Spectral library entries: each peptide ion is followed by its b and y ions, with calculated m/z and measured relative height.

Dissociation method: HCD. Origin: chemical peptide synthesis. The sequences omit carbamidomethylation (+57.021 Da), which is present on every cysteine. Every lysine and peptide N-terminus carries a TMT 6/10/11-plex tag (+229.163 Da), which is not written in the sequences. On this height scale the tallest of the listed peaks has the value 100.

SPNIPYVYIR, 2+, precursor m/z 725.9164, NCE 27
1) {"mz": 175.119, "int": 35} y1
2) {"mz": 288.203, "int": 4} y2
3) {"mz": 317.202, "int": 100} b1
4) {"mz": 528.298, "int": 6} b3
5) {"mz": 550.335, "int": 2} y4
6) {"mz": 567.819, "int": 4} y9++
7) {"mz": 641.382, "int": 34} b4
8) {"mz": 713.398, "int": 1} y5
9) {"mz": 810.451, "int": 22} y6
10) {"mz": 901.498, "int": 6} b6
11) {"mz": 923.535, "int": 2} y7
12) {"mz": 1000.567, "int": 8} b7
13) {"mz": 1037.578, "int": 1} y8
14) {"mz": 1134.631, "int": 32} y9
15) {"mz": 1163.630, "int": 5} b8
16) {"mz": 1276.714, "int": 6} b9

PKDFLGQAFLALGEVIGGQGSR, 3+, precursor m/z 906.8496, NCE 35
1) {"mz": 175.119, "int": 5} y1
2) {"mz": 319.172, "int": 3} y3
3) {"mz": 342.744, "int": 2} b2++
4) {"mz": 400.258, "int": 43} b3++
5) {"mz": 447.231, "int": 1} y4
6) {"mz": 473.792, "int": 10} b4++
7) {"mz": 504.252, "int": 4} y5
8) {"mz": 530.334, "int": 12} b5++
9) {"mz": 558.845, "int": 11} b6++
10) {"mz": 561.274, "int": 20} y6
11) {"mz": 622.874, "int": 68} b7++
12) {"mz": 658.392, "int": 100} b8++
13) {"mz": 674.358, "int": 19} y7
14) {"mz": 684.481, "int": 1} b2
15) {"mz": 731.927, "int": 84} b9++
16) {"mz": 773.426, "int": 17} y8
17) {"mz": 788.469, "int": 53} b10++
18) {"mz": 799.508, "int": 8} b3
19) {"mz": 823.987, "int": 41} b11++
20) {"mz": 880.529, "int": 9} b12++
21) {"mz": 902.469, "int": 12} y9
22) {"mz": 909.040, "int": 5} b13++
23) {"mz": 946.576, "int": 4} b4
24) {"mz": 959.490, "int": 66} y10
25) {"mz": 973.561, "int": 7} b14++
26) {"mz": 1023.095, "int": 2} b15++
27) {"mz": 1059.660, "int": 5} b5
28) {"mz": 1072.575, "int": 41} y11
29) {"mz": 1079.637, "int": 1} b16++
30) {"mz": 1116.682, "int": 6} b6
31) {"mz": 1143.612, "int": 47} y12
32) {"mz": 1196.663, "int": 1} y21++
33) {"mz": 1244.740, "int": 8} b7
34) {"mz": 1256.696, "int": 22} y13
35) {"mz": 1272.715, "int": 3} b21++
36) {"mz": 1315.777, "int": 6} b8
37) {"mz": 1403.764, "int": 12} y14
38) {"mz": 1462.846, "int": 4} b9
39) {"mz": 1474.801, "int": 7} y15
40) {"mz": 1575.930, "int": 2} b10
41) {"mz": 1602.860, "int": 1} y16
42) {"mz": 1646.967, "int": 1} b11
43) {"mz": 1659.881, "int": 3} y17
44) {"mz": 1920.034, "int": 1} y19

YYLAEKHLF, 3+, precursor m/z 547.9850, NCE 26
1) {"mz": 166.086, "int": 2} y1
2) {"mz": 279.170, "int": 8} y2
3) {"mz": 387.247, "int": 6} y4++
4) {"mz": 416.229, "int": 8} y3
5) {"mz": 451.768, "int": 3} y5++
6) {"mz": 556.297, "int": 6} b2
7) {"mz": 613.863, "int": 100} b6++
8) {"mz": 669.381, "int": 9} b3
9) {"mz": 682.392, "int": 73} b7++
10) {"mz": 740.418, "int": 7} b4
11) {"mz": 773.487, "int": 2} y4
12) {"mz": 869.461, "int": 8} b5
13) {"mz": 902.530, "int": 2} y5
14) {"mz": 973.567, "int": 1} y6

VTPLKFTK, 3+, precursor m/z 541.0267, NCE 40
1) {"mz": 329.239, "int": 76} b1
2) {"mz": 376.276, "int": 36} y1
3) {"mz": 430.286, "int": 62} b2
4) {"mz": 477.323, "int": 36} y2
5) {"mz": 491.328, "int": 18} y4++
6) {"mz": 499.344, "int": 21} b5++
7) {"mz": 527.339, "int": 2} b3
8) {"mz": 547.871, "int": 8} y5++
9) {"mz": 572.878, "int": 8} b6++
10) {"mz": 596.397, "int": 100} y6++
11) {"mz": 623.402, "int": 9} b7++
12) {"mz": 624.392, "int": 54} y3
13) {"mz": 640.423, "int": 10} b4
14) {"mz": 646.921, "int": 64} y7++
15) {"mz": 981.650, "int": 8} y4
16) {"mz": 1191.786, "int": 10} y6

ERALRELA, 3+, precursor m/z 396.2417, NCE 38
1) {"mz": 203.139, "int": 34} y2
2) {"mz": 258.161, "int": 100} b2++
3) {"mz": 293.679, "int": 41} b3++
4) {"mz": 350.221, "int": 79} b4++
5) {"mz": 359.213, "int": 62} b1
6) {"mz": 414.756, "int": 48} y7++
7) {"mz": 428.272, "int": 14} b5++
8) {"mz": 488.283, "int": 52} y4
9) {"mz": 586.351, "int": 14} b3
10) {"mz": 601.367, "int": 83} y5
11) {"mz": 672.404, "int": 79} y6
12) {"mz": 699.435, "int": 24} b4

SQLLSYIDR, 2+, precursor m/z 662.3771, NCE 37
1) {"mz": 175.119, "int": 100} y1
2) {"mz": 290.146, "int": 8} y2
3) {"mz": 317.202, "int": 22} b1
4) {"mz": 403.230, "int": 5} y3
5) {"mz": 445.261, "int": 50} b2
6) {"mz": 558.345, "int": 47} b3
7) {"mz": 566.293, "int": 6} y4
8) {"mz": 653.325, "int": 7} y5
9) {"mz": 671.429, "int": 25} b4

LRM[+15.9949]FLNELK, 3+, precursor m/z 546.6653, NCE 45
1) {"mz": 250.181, "int": 43} b2++
2) {"mz": 323.699, "int": 2} b3++
3) {"mz": 343.254, "int": 25} b1
4) {"mz": 376.276, "int": 100} y1
5) {"mz": 489.360, "int": 55} y2
6) {"mz": 499.355, "int": 8} b2
7) {"mz": 575.318, "int": 2} b7++
8) {"mz": 618.402, "int": 22} y3
9) {"mz": 732.445, "int": 26} y4
10) {"mz": 845.529, "int": 7} y5
11) {"mz": 992.598, "int": 5} y6

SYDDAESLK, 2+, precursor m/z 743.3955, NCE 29
1) {"mz": 317.202, "int": 22} b1
2) {"mz": 376.276, "int": 31} y1
3) {"mz": 480.266, "int": 12} b2
4) {"mz": 489.360, "int": 7} y2
5) {"mz": 576.392, "int": 33} y3
6) {"mz": 595.292, "int": 80} b3
7) {"mz": 705.434, "int": 13} y4
8) {"mz": 710.319, "int": 97} b4
9) {"mz": 776.472, "int": 100} y5
10) {"mz": 781.357, "int": 14} b5
11) {"mz": 891.498, "int": 81} y6
12) {"mz": 910.399, "int": 33} b6
13) {"mz": 997.431, "int": 17} b7
14) {"mz": 1006.525, "int": 17} y7
15) {"mz": 1110.515, "int": 15} b8
16) {"mz": 1169.589, "int": 19} y8